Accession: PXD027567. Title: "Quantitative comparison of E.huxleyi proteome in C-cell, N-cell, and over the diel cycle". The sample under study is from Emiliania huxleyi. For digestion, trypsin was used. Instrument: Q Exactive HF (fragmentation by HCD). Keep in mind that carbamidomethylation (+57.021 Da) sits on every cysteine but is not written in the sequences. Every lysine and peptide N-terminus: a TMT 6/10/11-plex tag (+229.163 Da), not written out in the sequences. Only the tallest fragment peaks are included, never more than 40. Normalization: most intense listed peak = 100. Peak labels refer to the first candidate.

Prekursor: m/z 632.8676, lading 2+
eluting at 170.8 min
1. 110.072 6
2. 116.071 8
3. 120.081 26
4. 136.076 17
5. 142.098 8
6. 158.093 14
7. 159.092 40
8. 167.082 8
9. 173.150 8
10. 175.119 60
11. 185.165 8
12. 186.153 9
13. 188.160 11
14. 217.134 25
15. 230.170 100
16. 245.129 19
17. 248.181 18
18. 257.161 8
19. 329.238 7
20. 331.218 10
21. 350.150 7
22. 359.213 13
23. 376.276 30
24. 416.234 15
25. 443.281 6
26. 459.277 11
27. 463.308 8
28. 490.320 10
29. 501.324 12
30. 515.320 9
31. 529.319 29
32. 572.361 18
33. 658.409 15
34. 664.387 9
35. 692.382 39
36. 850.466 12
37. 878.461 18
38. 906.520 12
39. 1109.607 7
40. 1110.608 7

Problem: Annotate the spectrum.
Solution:
mz,ion
175.119,y1 +R
906.520,y7
359.213,b1 +E
416.234,b2 +G
529.319,b3 +L
692.382,b4 +Y
878.461,b5 +W
158.093,y1-NH3
257.161,y2-NH3
331.218,a1
501.324,a3
664.387,a4
850.466,a5
350.150,internal-YW
136.076,immonium Y
159.092,immonium W
230.170,tag ion

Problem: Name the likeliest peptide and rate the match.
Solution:
  EGLYWIVR - 0.99

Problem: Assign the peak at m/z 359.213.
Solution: m/z 359.213, ion b1, the first residue (E), charge 1+.

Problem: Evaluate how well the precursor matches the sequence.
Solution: Computed m/z 632.8662, giving +2.2 ppm error.

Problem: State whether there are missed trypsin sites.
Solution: The peptide contains none.